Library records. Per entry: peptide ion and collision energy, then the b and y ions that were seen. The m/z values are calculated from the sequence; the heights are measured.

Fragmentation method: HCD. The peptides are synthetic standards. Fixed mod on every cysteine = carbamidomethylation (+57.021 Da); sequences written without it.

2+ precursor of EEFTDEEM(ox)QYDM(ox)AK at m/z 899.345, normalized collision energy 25
147.113 191 [y1]
218.150 272 [y2]
259.092 852 [b2]
365.185 346 [y3]
406.161 260 [b3]
480.212 662 [y4]
507.209 139 [b4]
622.235 199 [b5]
643.276 616 [y5]
646.245 95 [y10++]
696.768 310 [y11++]
751.278 141 [b6]
770.303 999 [y12++]
771.334 463 [y6]
880.321 90 [b7]
918.370 703 [y7]
1027.356 40 [b8]
1047.412 762 [y8]
1176.455 549 [y9]
1291.482 979 [y10]
1318.478 29 [b10]
1392.529 689 [y11]
1539.598 257 [y12]

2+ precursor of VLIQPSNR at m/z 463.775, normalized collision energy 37
175.119 126 [y1]
213.160 437 [b2]
237.127 27 [y4++]
289.162 31 [y2]
301.156 3 [y5++]
326.244 19 [b3]
376.194 62 [y3]
454.302 3 [b4]
473.247 999 [y4]
601.305 282 [y5]
714.389 461 [y6]
827.473 64 [y7]

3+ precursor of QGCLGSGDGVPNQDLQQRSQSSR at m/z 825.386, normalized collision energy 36
175.119 122 [y1]
186.087 134 [b2]
346.118 330 [b3]
545.292 605 [y9++]
564.274 102 [y5]
772.382 999 [y13++]
821.916 139 [y14++]
850.427 939 [y15++]
907.941 152 [y16++]
936.451 305 [y17++]
979.967 299 [y18++]
1008.478 623 [y19++]
1065.020 163 [y20++]
1173.546 80 [y22++]